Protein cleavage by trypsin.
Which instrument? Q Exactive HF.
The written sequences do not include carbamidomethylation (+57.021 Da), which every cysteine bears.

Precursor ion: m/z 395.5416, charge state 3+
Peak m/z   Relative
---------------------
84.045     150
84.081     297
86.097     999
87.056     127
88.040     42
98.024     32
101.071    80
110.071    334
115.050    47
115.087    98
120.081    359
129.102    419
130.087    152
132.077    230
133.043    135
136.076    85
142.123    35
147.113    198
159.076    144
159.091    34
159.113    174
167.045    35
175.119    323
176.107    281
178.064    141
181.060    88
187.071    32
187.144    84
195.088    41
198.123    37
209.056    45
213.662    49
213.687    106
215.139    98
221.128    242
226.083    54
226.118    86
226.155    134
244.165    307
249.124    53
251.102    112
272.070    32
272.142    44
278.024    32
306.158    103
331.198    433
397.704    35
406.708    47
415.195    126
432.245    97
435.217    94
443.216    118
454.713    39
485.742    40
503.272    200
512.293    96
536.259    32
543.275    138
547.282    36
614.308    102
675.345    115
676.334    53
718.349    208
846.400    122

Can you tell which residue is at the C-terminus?
Lysine, symbol K.

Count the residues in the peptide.
11 residues in total.

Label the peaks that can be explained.
147.113 y1, 244.165 y2, 675.345 y6, 406.708 y7 2+, 435.217 y8 2+, 485.742 y9 2+, 215.139 b2, 129.102 y1-H2O, 130.087 y1-NH3, 226.155 y2-H2O, 397.704 y7-H2O 2+, 187.144 a2, 84.081 immonium K-NH3, 86.097 immonium L/I, 110.071 immonium H, 133.043 immonium C(cam)

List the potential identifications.
ITTGHSACLPK, probability 99%

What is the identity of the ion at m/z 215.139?
Ion b2 is the peak at m/z 215.139: the first 2 residues (IT), charge 1+.

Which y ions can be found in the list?
y1, y2, y6, y7, y8 and y9.

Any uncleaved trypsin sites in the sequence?
The peptide contains none.